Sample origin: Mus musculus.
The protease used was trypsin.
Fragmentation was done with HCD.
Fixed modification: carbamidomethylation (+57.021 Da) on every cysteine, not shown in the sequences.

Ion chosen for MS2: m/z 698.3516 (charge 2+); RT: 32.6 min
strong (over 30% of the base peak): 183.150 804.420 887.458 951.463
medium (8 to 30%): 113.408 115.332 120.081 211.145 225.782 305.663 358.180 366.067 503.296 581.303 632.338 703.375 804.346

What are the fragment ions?
y8 804.420, y9 951.463, y9-CH4SO 887.458, int. PL-CO 183.150, int. PL 211.145, y11^2 581.303, int. PLM(+15.99) 358.180, y6 632.338, immonium F 120.081, y5 503.296, y7 703.375

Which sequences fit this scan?
FSPLM(+15.99)TAEGLGTR - high

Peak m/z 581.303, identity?
You are looking at y11^2 at m/z 581.303, which corresponds to the last 11 residues (PLMTAEGLGTR), charge 2+.

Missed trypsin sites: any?
Missed cleavages: none.